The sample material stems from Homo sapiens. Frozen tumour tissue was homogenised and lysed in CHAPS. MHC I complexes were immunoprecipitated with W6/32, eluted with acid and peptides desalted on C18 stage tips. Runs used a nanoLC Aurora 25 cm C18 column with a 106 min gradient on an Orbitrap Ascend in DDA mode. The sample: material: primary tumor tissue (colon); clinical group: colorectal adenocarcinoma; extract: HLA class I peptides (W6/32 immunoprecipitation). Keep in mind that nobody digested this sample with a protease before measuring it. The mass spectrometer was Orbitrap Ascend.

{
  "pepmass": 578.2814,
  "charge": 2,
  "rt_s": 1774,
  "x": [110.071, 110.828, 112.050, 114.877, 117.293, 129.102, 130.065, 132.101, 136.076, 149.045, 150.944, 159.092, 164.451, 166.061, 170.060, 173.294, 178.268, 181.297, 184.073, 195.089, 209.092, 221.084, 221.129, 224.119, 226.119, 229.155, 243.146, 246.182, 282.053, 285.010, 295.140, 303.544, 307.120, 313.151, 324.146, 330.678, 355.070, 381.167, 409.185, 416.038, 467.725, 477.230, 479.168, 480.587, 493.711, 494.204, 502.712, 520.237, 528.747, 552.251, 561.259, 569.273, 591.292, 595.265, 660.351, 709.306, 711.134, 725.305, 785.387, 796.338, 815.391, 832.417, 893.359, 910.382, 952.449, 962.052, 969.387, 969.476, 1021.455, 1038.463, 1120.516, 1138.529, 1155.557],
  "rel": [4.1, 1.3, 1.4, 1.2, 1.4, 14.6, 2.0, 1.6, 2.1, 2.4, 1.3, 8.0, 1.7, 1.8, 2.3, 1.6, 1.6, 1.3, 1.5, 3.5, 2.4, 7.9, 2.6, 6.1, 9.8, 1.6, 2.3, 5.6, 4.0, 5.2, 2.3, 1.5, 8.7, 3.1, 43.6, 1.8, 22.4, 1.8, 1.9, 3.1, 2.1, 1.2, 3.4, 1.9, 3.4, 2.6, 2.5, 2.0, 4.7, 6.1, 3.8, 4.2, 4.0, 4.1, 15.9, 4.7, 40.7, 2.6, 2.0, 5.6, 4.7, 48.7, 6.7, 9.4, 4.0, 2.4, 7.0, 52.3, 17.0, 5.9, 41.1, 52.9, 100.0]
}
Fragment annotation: 246.182 y2+ +KV, 832.417 y8+, 969.476 y9+ +H, 324.146 b2+ +WH, 381.167 b3+ +G, 595.265 b5+ +DV, 709.306 b6+ +N, 796.338 b7+ +S, 910.382 b8+ +N, 229.155 y2-NH3+, 815.391 y8-NH3+, 952.449 y9-NH3+, 893.359 b8-NH3+, 1021.455 b9-NH3+, 569.273 prec-H2O++, 1155.557 prec+, 409.185 int(HGDV), 110.071 Imm-H, 159.092 Imm-W
Candidate: WHGDVNSNKV (99%)
Modified residues: none; Elemental formula: C50H74N16O16; Mass error: +1.2 ppm; Share of listed intensity explained: 49%; From protein: Lysyl oxidase homolog 2 (LOXL2, Q9Y4K0); Location: 495-504